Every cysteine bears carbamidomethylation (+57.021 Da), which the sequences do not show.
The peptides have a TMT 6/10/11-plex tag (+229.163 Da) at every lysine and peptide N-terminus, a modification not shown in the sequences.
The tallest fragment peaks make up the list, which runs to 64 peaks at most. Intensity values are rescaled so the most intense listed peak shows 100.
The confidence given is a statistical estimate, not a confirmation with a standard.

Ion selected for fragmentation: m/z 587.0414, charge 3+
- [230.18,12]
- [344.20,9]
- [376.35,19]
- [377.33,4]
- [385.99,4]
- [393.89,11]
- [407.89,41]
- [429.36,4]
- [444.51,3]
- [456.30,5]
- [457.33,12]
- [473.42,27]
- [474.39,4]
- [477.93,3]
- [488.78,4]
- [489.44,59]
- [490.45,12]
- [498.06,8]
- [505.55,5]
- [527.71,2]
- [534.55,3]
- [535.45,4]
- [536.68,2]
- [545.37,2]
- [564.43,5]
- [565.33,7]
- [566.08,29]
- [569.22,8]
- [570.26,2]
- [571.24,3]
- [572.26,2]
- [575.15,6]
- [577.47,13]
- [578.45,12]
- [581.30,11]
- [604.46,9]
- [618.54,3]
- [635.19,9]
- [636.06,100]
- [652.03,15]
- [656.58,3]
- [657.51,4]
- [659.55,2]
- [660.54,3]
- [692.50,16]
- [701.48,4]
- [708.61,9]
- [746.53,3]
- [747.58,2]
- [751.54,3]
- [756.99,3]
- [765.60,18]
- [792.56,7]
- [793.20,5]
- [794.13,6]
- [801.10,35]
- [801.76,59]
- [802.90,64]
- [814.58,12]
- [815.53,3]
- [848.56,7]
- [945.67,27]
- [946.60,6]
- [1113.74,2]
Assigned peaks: 376.35 (y1 +K) | 489.44 (y2 +L) | 604.46 (y3 +D) | 751.54 (y4 +F) | 848.56 (y5 +P) | 945.67 (y6 +P) | 473.42 (y6++) | 652.03 (y7++ +K) | 708.61 (y8++ +I) | 344.20 (b1 +N) | 457.33 (b2 +I) | 814.58 (b3 +K) | 407.89 (b3++) | 456.30 (b4++ +P) | 636.06 (b7++ +PFD) | 692.50 (b8++ +L) | 429.36 (a2) | 581.30 (p-H2O+++) | 377.33 (y1 iso1) | 490.45 (y2 iso1) | 815.53 (b3 iso1) | 946.60 (y6 iso1)
Top hit: NIKPPFDLK
Chance of being right: 0.99
Not ruled out: none
PTMs: only the fixed ones
Molecular formula: C75[13C]12H142N15[15N]3O19
Theoretical neutral mass: 1758.1012 Da
Mass error: +0.6 ppm
Explained intensity: 52%
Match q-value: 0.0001
Protein: FYN-binding protein 1 (FYB1, O15117)
Location: 423-431
Species: Homo sapiens
Measured neutral mass: 1758.102 Da

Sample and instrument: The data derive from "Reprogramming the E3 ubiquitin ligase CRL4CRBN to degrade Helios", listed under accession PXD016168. Biological source: Homo sapiens. The sample: run type: fraction series; strain: Jurkat; material: cells; health: T-cell acute lymphoblastic leukemia cell line; time: 4 hours; tmt channels: vehicle (DMSO) x3, ALV1 1 µM, ALV2 1 µM; fraction: 19. enzyme=trypsin. Measured on Orbitrap Fusion Lumos (CID). Fragment m/z values are accurate only to about 0.5.